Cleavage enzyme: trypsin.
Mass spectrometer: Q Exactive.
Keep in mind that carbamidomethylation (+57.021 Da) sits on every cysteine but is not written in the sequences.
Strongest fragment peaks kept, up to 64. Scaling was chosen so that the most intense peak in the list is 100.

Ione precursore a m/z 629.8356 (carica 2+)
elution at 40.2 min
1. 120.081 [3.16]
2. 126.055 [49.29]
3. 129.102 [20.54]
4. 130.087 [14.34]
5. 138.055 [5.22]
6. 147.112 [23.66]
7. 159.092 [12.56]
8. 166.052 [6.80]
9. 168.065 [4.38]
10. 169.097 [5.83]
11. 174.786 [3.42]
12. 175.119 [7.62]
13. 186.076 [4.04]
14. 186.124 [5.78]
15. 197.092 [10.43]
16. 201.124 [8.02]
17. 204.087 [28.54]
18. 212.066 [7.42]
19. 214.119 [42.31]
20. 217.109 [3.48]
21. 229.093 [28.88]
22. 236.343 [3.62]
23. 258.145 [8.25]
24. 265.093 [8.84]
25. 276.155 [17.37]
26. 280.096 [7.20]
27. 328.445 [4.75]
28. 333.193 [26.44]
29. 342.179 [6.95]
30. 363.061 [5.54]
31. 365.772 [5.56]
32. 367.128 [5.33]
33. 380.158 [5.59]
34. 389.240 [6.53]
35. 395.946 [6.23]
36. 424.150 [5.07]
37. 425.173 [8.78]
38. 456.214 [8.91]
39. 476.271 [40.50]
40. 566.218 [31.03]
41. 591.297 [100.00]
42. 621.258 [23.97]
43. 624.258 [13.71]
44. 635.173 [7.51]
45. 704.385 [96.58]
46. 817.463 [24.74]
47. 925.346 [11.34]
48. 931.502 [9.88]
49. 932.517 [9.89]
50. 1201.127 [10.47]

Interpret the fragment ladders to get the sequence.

A neutral mass of 1257.657 Da follows from the precursor at m/z 629.8356 with charge 2+.

Starting from water plus a proton (19.018), the y series reads from the C-terminus:
y1 147.112: +128.094 = K
y2 276.155: +129.043 = E
y3 389.240: +113.085 = L/I
y4 476.271: +87.031 = S
y5 591.297: +115.026 = maybe D
y6 704.385: +113.088 = L/I
y7 817.463: +113.078 = L/I
y8 931.502: +114.039 = N
Last y ion to MH+: 327.16 = a stretch that the mass alone does not identify

Combined: <327.16>NLL<115.026>SLEK. These steps give only the mass of each gap. Each L may be isoleucine.

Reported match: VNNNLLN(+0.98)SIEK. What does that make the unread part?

327.16: VNN, 327.154 by calculation
115.026: N(+0.98), 115.027 by calculation
Calculated mass 1257.656 Da; observed 1257.657 Da.

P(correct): 99%
Peak annotations: {"147.112": "y1", "276.155": "y2", "389.240": "y3", "476.271": "y4", "591.297": "y5", "704.385": "y6", "817.463": "y7", "931.502": "y8", "214.119": "b2", "129.102": "y1-H2O", "130.087": "y1-NH3", "258.145": "y2-H2O", "197.092": "b2-NH3", "425.173": "b4-NH3", "186.124": "a2", "201.124": "internal-SI", "229.093": "internal-NN", "342.179": "internal-NNL"}